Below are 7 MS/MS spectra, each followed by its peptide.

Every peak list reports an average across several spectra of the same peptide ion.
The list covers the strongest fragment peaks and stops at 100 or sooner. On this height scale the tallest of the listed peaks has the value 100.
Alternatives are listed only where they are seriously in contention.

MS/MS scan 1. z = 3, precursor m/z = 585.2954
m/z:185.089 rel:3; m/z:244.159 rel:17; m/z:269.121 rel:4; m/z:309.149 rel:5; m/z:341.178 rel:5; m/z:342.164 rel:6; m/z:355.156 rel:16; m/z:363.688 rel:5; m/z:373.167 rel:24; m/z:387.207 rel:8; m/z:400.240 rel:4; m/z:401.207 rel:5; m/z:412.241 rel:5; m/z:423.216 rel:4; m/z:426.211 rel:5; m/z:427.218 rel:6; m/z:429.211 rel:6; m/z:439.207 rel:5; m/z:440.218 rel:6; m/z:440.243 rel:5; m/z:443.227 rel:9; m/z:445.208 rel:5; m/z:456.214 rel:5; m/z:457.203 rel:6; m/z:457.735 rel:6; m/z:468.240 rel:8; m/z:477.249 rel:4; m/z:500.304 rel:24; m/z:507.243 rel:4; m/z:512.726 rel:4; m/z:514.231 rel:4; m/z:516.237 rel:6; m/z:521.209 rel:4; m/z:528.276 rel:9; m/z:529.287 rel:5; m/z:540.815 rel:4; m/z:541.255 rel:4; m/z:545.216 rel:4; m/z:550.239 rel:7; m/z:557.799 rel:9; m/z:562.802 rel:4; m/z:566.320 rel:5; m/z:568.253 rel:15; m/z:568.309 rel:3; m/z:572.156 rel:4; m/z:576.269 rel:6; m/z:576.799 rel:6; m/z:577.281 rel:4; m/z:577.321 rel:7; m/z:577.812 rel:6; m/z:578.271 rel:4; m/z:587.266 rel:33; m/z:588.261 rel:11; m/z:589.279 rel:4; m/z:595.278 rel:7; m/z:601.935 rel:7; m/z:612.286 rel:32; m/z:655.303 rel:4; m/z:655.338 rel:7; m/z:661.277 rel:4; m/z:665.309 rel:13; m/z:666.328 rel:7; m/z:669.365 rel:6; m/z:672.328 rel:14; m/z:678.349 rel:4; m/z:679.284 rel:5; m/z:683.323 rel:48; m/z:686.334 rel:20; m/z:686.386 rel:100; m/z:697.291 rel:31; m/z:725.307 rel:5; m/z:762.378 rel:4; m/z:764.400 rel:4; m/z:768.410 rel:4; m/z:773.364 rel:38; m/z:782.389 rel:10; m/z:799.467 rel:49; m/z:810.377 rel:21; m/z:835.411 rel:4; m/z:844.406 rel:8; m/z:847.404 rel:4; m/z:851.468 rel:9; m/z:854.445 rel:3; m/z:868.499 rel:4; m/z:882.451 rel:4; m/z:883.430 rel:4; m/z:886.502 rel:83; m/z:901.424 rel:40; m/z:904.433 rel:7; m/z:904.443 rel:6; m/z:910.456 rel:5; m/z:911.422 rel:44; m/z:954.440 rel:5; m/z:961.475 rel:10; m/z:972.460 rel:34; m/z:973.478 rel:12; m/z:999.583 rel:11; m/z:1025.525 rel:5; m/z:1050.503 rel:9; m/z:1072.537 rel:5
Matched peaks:
401.21  y(3) +EPR
516.24  y(4) +D
587.27  y(5) +A
686.33  y(6) +V
773.36  y(7) +S
844.41  y(8) +A
901.42  y(9) +G
972.46  y(10) +A
185.09  b(2) +PS
541.26  b(6)
612.29  b(7) +A
683.32  b(8) +A
782.39  b(9) +V
910.46  b(11) +AG
954.44  y(10)-H2O
665.31  b(8)-H2O
835.41  b(10)-H2O
1050.50  b(13)-H2O
655.34  a(8)
882.45  a(11)
373.17  int SVAD
588.26  y(5) isotope
973.48  y(10) isotope
Sequence: PSAPSTAAVAGASVADEPR [99%]
Bonds covered: 12 of 18

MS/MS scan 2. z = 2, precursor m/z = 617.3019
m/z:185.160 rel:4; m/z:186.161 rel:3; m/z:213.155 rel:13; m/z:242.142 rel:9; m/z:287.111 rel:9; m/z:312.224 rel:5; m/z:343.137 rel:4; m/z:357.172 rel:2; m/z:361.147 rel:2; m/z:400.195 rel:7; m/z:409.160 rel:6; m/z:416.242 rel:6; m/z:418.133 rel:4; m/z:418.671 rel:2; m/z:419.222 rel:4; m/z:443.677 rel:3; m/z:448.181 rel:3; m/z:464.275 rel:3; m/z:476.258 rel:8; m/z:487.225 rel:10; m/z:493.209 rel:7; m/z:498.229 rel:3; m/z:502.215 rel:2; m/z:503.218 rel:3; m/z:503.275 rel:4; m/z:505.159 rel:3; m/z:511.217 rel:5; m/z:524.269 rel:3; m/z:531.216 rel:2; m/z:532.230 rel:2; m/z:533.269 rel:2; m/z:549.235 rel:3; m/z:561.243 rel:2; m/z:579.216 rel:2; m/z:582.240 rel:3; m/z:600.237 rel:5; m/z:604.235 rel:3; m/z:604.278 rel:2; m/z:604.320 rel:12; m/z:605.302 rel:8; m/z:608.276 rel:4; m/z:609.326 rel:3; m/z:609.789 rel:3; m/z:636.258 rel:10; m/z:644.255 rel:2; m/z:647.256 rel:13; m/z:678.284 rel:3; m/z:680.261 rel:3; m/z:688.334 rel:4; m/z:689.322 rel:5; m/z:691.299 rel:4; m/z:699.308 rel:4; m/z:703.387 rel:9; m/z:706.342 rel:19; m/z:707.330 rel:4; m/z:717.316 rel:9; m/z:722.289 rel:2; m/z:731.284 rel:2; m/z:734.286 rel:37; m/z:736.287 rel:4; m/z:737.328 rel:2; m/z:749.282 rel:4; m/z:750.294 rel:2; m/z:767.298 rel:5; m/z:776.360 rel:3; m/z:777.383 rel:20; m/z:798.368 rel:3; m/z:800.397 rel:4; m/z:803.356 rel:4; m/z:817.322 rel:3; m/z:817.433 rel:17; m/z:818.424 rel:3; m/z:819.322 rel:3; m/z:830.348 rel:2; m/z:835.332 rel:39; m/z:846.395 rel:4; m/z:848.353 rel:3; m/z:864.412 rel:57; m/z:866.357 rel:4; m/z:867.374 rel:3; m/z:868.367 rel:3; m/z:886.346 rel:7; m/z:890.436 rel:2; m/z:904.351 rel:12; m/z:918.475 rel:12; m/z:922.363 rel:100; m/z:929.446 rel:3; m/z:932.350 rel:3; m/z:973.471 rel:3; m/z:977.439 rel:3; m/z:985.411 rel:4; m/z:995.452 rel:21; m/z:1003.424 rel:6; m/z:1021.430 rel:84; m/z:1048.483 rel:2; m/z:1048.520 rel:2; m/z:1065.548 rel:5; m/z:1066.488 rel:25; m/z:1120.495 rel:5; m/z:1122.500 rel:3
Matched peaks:
287.11  y(2) +MH
400.20  y(3) +L
487.23  y(4) +S
647.26  y(5) +C[Carbamidomethyl]
734.29  y(6) +S
835.33  y(7) +T
922.36  y(8) +S
1021.43  y(9) +V
511.22  y(9)(2+)
1120.50  y(10) +V
213.16  b(2) +LV
312.22  b(3) +V
817.32  y(7)-H2O
409.16  y(7)-H2O(2+)
904.35  y(8)-H2O
1003.42  y(9)-H2O
502.22  y(9)-H2O(2+)
185.16  a(2)
343.14  int C[Carbamidomethyl]SL-H2O
361.15  int C[Carbamidomethyl]SL
448.18  int SC[Carbamidomethyl]SL
Sequence: LVVSTSC[Carbamidomethyl]SLMH [99%]
Bonds covered: 9 of 10

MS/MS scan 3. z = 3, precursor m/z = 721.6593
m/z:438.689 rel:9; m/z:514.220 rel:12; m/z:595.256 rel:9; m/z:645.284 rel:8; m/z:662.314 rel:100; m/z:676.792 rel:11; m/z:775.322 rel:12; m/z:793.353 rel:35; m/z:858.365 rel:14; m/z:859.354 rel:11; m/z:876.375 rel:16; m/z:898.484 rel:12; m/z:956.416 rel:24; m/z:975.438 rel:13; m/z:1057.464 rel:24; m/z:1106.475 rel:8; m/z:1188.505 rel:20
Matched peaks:
662.31  y(5)
793.35  y(6) +M
956.42  y(7) +Y
1057.46  y(8) +T
1188.51  y(9) +M
514.22  b(5)
775.32  b(7) +FN
876.38  b(8) +T
975.44  b(9) +V
1106.48  b(10) +M
645.28  y(5)-NH3
858.37  b(8)-H2O
859.35  b(8)-NH3
Sequence: NADNVFNTVMTYMPQDFR [90%]
Bonds covered: 8 of 17

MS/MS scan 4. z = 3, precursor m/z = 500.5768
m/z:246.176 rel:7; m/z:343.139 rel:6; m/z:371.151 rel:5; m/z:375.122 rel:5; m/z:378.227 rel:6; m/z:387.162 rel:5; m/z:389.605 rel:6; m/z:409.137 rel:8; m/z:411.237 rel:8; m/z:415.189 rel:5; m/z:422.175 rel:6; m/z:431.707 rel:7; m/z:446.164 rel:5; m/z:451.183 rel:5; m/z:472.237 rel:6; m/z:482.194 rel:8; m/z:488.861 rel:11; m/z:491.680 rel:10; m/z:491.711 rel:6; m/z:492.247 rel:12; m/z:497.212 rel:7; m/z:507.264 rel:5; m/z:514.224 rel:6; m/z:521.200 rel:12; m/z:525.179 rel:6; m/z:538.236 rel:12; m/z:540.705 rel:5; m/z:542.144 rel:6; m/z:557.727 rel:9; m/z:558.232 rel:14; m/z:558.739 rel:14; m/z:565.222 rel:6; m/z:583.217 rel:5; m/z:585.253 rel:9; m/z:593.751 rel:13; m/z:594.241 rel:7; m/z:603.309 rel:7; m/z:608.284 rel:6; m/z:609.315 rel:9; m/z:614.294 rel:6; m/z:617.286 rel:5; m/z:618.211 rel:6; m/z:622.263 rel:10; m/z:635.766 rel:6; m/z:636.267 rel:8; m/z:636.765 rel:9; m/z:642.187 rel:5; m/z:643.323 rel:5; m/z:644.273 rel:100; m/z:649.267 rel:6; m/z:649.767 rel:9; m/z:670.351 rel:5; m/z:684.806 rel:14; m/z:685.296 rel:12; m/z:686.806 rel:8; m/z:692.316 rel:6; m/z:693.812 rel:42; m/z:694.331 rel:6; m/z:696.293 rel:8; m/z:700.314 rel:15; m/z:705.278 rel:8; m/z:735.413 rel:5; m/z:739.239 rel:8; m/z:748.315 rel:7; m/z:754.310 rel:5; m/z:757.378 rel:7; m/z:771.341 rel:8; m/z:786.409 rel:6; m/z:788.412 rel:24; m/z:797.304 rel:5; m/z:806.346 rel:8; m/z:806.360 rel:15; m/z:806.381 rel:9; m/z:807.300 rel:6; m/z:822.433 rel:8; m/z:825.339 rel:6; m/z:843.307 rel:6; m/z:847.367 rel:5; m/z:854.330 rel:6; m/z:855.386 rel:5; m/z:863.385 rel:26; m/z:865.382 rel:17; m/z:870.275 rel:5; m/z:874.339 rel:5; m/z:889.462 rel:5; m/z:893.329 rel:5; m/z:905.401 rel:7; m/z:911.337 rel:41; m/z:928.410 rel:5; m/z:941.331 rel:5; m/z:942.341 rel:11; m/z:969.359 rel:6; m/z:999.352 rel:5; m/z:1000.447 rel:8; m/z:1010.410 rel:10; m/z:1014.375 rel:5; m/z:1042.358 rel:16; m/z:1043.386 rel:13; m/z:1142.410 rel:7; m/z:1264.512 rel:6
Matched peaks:
246.18  y(2) +VK
492.25  y(4) +DM
692.32  y(6) +AE
806.38  y(7) +N
863.39  y(8) +G
1000.45  y(9) +H
558.23  y(10)(2+) +D
593.75  y(11)(2+) +A
644.27  y(12)(2+) +T
693.81  y(13)(2+) +V
694.33  b(7)
491.71  y(9)-H2O(2+)
585.25  y(11)-NH3(2+)
635.77  y(12)-NH3(2+)
684.81  y(13)-H2O(2+)
685.30  y(13)-NH3(2+)
431.71  b(9)-NH3(2+)
558.74  y(10)(2+) isotope
636.27  y(12)-NH3(2+) isotope
636.77  y(12)-NH3(2+) 2nd isotope
Sequence: LVTADHGNAEDMVK [99%]
Bonds covered: 10 of 13 | Source protein: 2,3-bisphosphoglycerate-independent phosphoglycerate mutase (P30792) | Species: Zea mays

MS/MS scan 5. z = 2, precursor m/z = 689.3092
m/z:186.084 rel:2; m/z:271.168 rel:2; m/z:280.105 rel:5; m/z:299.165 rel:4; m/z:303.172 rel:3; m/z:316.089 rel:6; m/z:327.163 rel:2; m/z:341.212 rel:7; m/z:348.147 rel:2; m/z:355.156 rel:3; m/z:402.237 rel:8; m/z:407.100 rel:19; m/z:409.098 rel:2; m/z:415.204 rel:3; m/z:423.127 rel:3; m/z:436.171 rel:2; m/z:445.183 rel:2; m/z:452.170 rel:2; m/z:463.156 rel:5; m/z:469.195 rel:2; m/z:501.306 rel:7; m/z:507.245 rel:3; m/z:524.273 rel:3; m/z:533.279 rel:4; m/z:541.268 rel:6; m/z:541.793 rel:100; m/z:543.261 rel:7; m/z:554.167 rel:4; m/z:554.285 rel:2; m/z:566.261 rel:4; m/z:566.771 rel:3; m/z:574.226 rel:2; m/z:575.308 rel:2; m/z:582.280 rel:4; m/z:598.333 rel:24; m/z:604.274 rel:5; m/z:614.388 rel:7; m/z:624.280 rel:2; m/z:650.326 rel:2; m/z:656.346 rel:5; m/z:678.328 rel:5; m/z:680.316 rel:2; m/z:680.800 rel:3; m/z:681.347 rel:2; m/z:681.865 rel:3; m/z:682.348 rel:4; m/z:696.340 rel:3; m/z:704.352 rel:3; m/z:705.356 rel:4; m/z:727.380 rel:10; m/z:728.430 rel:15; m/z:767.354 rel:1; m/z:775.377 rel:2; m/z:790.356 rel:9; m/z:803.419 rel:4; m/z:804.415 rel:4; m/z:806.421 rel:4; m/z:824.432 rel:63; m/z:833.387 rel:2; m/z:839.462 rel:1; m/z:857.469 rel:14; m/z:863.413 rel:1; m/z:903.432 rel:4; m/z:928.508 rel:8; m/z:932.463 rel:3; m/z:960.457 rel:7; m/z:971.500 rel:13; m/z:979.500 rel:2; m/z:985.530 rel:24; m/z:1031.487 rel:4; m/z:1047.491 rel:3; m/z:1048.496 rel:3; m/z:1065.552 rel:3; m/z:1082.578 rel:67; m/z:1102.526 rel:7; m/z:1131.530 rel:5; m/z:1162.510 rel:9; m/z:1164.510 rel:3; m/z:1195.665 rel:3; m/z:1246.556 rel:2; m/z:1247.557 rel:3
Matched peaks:
415.20  y(3) +MHK
543.26  y(4) +Q
656.35  y(5) +L
727.38  y(6) +A
824.43  y(7) +P
971.50  y(8) +F
1131.53  y(9) +C[Carbamidomethyl]
566.26  y(9)(2+)
1246.56  y(10) +D
407.10  b(3) +MDC[Carbamidomethyl]
554.17  b(4) +F
423.13  int DC[Carbamidomethyl]F
541.27  int PALQM
678.33  int PALQMH
566.77  y(9)(2+) isotope
1247.56  y(10) isotope
Sequence: MDC[Carbamidomethyl]FPALQMHK [99%]
Bonds covered: 8 of 10

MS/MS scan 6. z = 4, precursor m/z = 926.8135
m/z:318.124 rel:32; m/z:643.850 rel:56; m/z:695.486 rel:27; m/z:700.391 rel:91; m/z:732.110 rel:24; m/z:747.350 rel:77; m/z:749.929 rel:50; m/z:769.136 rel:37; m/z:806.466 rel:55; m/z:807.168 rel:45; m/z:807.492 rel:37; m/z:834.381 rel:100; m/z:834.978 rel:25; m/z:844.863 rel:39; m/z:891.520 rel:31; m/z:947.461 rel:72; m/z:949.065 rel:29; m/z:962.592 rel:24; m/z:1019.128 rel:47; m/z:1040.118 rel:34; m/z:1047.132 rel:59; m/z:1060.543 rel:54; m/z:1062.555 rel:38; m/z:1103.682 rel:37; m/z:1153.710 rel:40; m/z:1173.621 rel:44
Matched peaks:
747.35  y(6)
834.38  y(7) +S
947.46  y(8) +L
1060.54  y(9) +I
1047.13  y(19)(2+)
1103.68  y(20)(2+) +L
318.12  b(2) +MW
1173.62  b(9)
643.85  b(10)(2+) +L
700.39  b(11)(2+) +I
749.93  b(12)(2+) +V
806.47  b(13)(2+) +L
834.98  b(14)(2+) +G
891.52  b(15)(2+) +I
1040.12  b(18)(2+) +IIA
769.14  b(20)(3+) +LI
Sequence: MWLQNMKIKLIVLGIIIALILIIILSVC[Carbamidomethyl]HGFK [90%]
Bonds covered: 14 of 31

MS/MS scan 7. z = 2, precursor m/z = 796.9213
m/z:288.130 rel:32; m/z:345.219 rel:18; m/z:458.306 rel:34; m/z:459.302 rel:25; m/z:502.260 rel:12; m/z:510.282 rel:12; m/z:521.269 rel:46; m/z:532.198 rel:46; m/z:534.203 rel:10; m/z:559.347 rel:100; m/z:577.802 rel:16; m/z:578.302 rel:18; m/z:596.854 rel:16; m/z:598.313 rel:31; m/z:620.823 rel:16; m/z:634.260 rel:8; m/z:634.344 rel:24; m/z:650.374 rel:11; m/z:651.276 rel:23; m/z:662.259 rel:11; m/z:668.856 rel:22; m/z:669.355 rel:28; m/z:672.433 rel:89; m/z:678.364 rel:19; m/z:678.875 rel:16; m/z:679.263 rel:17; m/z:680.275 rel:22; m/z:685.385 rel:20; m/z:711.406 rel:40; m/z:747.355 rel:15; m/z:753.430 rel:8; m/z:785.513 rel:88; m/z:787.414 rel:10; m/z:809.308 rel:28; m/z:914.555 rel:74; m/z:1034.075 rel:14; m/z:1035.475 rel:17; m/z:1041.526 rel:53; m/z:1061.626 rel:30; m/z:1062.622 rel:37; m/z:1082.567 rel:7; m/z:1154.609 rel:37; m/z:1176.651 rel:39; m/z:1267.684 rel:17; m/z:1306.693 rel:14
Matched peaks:
345.22  y(3) +IGR
458.31  y(4) +I
559.35  y(5) +T
672.43  y(6) +L
785.51  y(7) +L
914.56  y(8) +E
1061.63  y(9) +F
1176.65  y(10) +D
288.13  b(3) +MGV
532.20  b(5) +ED
679.26  b(6) +F
651.28  a(6)
1062.62  y(9) isotope
Sequence: MGVEDFELLTIIGR [99%]
Bonds covered: 9 of 13

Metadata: The sample material stems from Zea mays. Tandem mass spectra were obtained by CID.